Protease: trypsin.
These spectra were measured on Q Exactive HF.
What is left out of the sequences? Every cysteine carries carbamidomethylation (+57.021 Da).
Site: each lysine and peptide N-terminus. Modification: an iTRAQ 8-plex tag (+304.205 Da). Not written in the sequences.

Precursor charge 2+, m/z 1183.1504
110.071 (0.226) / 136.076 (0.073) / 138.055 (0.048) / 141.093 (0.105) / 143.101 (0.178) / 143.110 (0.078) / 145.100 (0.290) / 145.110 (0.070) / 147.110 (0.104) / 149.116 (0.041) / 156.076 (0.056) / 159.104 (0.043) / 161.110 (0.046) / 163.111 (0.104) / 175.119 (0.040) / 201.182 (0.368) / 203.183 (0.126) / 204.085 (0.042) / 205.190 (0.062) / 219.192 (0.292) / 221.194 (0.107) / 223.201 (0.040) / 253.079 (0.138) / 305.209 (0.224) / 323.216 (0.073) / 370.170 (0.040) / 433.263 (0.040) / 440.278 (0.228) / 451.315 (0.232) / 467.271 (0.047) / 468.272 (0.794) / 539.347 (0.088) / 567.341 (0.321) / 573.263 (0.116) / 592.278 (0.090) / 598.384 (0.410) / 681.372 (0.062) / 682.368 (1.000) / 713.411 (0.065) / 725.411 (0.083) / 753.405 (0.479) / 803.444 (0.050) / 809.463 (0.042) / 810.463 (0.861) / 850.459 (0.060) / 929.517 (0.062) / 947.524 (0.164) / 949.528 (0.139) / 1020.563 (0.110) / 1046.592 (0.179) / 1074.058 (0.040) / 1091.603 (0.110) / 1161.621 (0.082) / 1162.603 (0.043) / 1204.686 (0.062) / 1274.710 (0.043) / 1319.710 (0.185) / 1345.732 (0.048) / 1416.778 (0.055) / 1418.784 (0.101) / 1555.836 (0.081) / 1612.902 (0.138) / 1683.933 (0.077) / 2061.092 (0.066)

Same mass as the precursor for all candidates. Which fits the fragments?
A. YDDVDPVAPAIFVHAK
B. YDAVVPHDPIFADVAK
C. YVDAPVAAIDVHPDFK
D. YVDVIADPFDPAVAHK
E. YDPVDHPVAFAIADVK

C, that is, YVDAPVAAIDVHPDFK. b and y ions matched: 3 for A, 6 for B, 24 for C, 6 for D and 3 for E.

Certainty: 99%
Peak annotations:
ion	m/z
b3	682.37
y4	810.46
b1	468.27
b4	753.41
y2	598.38
b2	567.34
y1	451.32
a1	440.28
immonium H	110.07
b10	1319.71
y6	1046.59
y5	947.52
b6	949.53
y12	1612.90
b8	1091.60
b7	1020.56
b11	1418.78
a2	539.35
a4	725.41
y7	1161.62
b12	1555.84
y13	1683.93
immonium Y	136.08
y3	713.41
y5-H2O	929.52
b9	1204.69
b5	850.46
y10	1416.78
y9	1345.73
y8	1274.71